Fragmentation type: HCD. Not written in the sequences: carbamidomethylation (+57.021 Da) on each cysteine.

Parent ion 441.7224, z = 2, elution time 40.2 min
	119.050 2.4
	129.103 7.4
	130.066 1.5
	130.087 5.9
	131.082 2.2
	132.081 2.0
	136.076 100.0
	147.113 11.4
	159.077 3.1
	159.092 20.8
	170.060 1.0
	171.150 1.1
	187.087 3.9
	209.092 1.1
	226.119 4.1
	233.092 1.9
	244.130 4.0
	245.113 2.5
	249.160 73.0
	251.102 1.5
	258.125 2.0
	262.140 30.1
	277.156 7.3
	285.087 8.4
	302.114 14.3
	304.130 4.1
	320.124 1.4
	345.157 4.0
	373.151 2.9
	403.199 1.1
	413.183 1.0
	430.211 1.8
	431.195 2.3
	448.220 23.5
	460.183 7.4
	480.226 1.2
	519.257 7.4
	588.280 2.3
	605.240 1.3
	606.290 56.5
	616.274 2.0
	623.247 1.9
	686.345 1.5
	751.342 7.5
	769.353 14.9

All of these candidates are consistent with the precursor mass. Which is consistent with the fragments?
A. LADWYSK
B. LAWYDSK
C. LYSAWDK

C, which is LYSAWDK.

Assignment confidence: 0.99
Peak labels: 136.08 (Y immonium), 249.16 (a_2), 606.29 (y_5), 262.14 (y_2), 448.22 (y_3), 159.09 (W immonium), 769.35 (y_6), 302.11 (int(WD)), 147.11 (y_1), 751.34 (y_6-H2O), 129.10 (y_1-H2O), 519.26 (y_4), 460.18 (int(SAWD)), 277.16 (b_2), 130.09 (y_1-NH3), 244.13 (y_2-H2O), 345.16 (int(SAW)), 159.08 (int(SA)), 373.15 (int(AWD)), 245.11 (y_2-NH3), 588.28 (y_5-H2O), 431.20 (y_3-NH3), 131.08 (int(SA-CO)), 258.13 (int(AW)), 233.09 (int(YS-H2O)), 430.21 (y_3-H2O), 251.10 (int(YS))